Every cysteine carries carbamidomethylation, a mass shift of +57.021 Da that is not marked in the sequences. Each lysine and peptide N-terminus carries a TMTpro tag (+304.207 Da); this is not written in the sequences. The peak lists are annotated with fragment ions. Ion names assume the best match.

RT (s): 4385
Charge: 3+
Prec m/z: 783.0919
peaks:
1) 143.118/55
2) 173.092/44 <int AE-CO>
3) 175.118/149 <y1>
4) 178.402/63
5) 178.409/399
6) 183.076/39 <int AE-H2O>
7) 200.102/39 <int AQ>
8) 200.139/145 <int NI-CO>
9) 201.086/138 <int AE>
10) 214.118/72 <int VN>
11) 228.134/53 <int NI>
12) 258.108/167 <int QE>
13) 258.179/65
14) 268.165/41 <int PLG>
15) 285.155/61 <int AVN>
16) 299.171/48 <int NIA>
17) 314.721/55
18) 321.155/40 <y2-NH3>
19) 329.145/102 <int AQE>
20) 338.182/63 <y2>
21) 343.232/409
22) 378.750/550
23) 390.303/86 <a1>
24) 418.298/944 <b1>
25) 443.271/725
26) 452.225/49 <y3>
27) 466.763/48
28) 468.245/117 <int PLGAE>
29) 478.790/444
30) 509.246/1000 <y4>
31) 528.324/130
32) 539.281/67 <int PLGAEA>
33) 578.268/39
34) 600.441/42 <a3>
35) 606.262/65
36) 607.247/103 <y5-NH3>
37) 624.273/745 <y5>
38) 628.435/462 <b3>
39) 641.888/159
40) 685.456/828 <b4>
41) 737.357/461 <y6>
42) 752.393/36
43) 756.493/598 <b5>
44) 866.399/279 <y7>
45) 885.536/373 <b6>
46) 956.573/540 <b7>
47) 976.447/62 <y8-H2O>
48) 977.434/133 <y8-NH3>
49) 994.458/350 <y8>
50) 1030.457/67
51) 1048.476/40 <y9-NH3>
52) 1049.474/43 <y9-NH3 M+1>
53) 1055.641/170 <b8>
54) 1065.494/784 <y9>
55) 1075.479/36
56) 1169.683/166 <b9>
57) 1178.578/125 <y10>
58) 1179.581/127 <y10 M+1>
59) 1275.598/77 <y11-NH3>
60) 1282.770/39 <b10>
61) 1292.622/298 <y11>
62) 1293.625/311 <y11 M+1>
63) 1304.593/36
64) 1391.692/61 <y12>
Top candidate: LPLGAEAVNIAQEIN[Deamidated]GNYR
ID confidence: secure, 99%
Could also be: -
Modified residues: deamidation on N15
Monoisotopic mass: 2346.2504 Da
Mass error: +1.5 ppm
Intensity explained: 76%
Protein: Immunoglobulin superfamily containing leucine-rich repeat protein 2 (ISLR2, Q6UXK2)
Organism: Homo sapiens

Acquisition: The biological material was derived from Homo sapiens. The enzyme used for digestion was trypsin. Spectra were recorded on Orbitrap Fusion Lumos using HCD fragmentation.